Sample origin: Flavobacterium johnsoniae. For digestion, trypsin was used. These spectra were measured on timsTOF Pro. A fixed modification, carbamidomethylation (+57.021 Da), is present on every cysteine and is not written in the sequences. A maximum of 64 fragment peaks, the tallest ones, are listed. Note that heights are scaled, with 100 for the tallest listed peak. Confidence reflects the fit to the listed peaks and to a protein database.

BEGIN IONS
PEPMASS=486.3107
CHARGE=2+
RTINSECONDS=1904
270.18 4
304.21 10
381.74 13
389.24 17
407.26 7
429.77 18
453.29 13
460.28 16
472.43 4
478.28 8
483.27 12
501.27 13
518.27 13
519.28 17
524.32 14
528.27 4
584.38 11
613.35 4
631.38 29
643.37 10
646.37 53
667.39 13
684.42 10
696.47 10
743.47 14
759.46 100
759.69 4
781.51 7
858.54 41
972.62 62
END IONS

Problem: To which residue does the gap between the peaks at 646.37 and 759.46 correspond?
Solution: The spacing comes out at 113.09. That corresponds to leucine or isoleucine (L/I), residue mass 113.08.

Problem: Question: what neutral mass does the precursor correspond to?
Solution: Subtract 1.00728 from the m/z and multiply the result by 2: 970.607 Da.

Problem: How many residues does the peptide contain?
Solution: The peptide has 8 residues.

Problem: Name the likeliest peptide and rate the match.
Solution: IVLKELEK
Estimated confidence: 0.99
Alternative assignments: none found

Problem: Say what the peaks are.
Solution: 389.24 y3, 518.27 y4, 646.37 y5, 759.46 y6, 858.54 y7, 429.77 y7++, 696.47 b6

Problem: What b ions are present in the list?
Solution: b6.

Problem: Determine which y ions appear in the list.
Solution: y3, y4, y5, y6 and y7.